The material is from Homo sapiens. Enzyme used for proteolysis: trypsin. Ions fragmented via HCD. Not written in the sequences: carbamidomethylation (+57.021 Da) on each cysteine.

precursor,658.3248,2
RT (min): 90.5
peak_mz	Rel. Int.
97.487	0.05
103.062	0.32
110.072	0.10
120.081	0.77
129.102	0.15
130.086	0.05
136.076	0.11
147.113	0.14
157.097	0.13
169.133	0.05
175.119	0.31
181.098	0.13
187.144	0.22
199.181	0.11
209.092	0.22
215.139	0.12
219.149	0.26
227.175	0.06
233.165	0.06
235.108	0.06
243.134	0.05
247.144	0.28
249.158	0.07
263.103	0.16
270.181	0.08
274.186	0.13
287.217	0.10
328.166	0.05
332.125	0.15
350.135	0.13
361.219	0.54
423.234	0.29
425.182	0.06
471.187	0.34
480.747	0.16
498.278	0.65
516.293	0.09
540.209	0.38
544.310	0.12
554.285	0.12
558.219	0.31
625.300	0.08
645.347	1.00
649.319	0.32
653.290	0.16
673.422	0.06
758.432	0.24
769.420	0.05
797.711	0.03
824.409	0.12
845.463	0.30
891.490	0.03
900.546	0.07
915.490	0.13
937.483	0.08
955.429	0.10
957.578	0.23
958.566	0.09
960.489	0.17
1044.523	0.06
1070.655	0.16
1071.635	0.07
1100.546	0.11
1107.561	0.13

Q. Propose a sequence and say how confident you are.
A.
1. (pyro)-QPFDSIFHSVR	0.99

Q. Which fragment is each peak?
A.
  110.072 immonium H
  120.081 immonium F
  175.119 y1
  181.098 a2
  209.092 b2
  235.108 FD-CO internal
  263.103 FD internal
  274.186 y2
  328.166 a3
  332.125 FDS-H2O internal
  350.135 FDS internal
  361.219 y3
  423.234 y7^2+
  471.187 b4
  480.747 y8^2+
  498.278 y4
  540.209 b5-H2O
  554.285 y9^2+
  558.219 b5
  645.347 y5
  649.319 parent-H2O^2+
  653.290 b6-H2O
  758.432 y6
  845.463 y7
  955.429 b8
  960.489 y8
  1107.561 y9

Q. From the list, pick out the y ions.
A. y1, y2, y3, y4, y5, y6, y7, y8 and y9.

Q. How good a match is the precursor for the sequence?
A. The m/z calculates to 658.3251, so the error is -0.5 ppm.